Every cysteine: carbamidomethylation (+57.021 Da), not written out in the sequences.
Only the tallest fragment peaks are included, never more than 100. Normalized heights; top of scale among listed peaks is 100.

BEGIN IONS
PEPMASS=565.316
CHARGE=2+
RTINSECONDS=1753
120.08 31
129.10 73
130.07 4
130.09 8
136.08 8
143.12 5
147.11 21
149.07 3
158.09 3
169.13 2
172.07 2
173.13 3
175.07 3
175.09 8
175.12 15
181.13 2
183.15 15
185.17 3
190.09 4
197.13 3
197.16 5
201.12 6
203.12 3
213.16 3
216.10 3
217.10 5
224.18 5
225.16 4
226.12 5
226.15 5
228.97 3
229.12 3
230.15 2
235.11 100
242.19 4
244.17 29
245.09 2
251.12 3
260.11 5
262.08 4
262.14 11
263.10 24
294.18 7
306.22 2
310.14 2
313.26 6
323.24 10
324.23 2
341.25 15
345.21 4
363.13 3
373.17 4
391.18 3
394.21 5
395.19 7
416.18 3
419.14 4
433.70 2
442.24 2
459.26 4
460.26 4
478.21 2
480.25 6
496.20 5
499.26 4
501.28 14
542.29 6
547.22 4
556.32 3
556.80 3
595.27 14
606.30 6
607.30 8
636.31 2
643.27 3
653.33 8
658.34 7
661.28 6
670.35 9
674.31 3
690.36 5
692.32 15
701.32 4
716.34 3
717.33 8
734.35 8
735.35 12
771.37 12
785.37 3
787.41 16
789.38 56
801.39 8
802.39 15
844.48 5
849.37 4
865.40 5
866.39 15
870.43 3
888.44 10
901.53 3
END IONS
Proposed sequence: KLVPPN(+0.98)GEFK (98%)
Modified residues: deamidation on N6; Share of listed intensity explained: 37%; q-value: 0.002; Stretches of unproven order: K1-L2, G7-E8
Explained peaks:
* 120.08 = F immonium
* 129.10 = y(1)-H2O
* 130.09 = y(1)-NH3
* 147.11 = y(1)
* 224.18 = b(2)-H2O
* 225.16 = b(2)-NH3
* 242.19 = b(2)
* 294.18 = y(2)
* 310.14 = internal PPN(+0.98)
* 313.26 = a(3)
* 323.24 = b(3)-H2O
* 324.23 = b(3)-NH3
* 341.25 = b(3)
* 395.19 = y(7)++
* 480.25 = y(4)
* 496.20 = internal PPN(+0.98)GE
* 556.80 = parent-NH3++
* 595.27 = y(5)
* 674.31 = y(6)-H2O
* 692.32 = y(6)
* 771.37 = y(7)-H2O
* 789.38 = y(7)
* 888.44 = y(8)

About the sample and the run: Experimental condition: organism: Metallosphaera javensis; material: whole cells; treatment: none (host monoculture). Proteolysis: trypsin. Tandem mass spectra were obtained on Orbitrap Exploris 480 by means of HCD fragmentation.